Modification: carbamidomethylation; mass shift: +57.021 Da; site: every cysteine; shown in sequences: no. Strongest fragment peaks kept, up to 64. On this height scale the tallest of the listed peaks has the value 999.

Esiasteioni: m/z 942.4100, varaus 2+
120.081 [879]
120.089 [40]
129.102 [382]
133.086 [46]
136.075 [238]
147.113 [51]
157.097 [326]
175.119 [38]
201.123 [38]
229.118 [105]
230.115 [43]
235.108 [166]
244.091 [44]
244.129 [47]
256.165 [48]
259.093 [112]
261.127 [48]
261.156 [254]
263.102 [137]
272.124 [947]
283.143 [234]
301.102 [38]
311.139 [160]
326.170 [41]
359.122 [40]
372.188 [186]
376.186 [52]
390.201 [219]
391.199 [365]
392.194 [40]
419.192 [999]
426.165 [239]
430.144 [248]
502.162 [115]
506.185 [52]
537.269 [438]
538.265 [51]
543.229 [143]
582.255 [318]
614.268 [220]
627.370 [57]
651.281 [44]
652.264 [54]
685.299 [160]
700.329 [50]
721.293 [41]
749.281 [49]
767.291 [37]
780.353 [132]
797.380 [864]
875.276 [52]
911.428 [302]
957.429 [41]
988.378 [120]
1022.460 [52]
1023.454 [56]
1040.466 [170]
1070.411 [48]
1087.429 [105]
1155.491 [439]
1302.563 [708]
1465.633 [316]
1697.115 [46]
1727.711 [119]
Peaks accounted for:
147.113,y1 +K
261.156,y2 +N
390.201,y3 +E
537.269,y4 +F
700.329,y5 +Y
797.380,y6 +P
911.428,y7 +N
1040.466,y8 +E
1155.491,y9 +D
1302.563,y10 +F
1465.633,y11 +Y
1727.711,y13 +DF
157.097,b1 +(+43.01)-I
272.124,b2 +D
419.192,b3 +F
582.255,b4 +Y
1087.429,b8
372.188,y3-H2O
780.353,y6-NH3
1022.460,y8-H2O
1023.454,y8-NH3
1070.411,b8-NH3
129.102,a1
244.129,a2
391.199,a3
235.108,DF-CO internal
244.091,EN internal
263.102,DF internal
283.143,FY-CO internal
311.139,FY internal
359.122,DEN internal
426.165,DFY internal
506.185,FDEN internal
651.281,PYFEN internal
120.081,imm(F)
136.075,imm(Y)
Assignment: (+43.01)-IDFYFDENPYFENK
Confidence: 0.99
Error: +0.2 ppm
Intensity explained: 83%
Cleavages seen: 13 of 13
Observed mass: 1882.805 Da
Residues the ladder does not order: none

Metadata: This sample is of Homo sapiens origin. Sample details: run type: fraction series; strain: HEK293; material: cells; fraction: 02. Enzymatic digestion was performed using trypsin. The spectra were recorded with HCD fragmentation.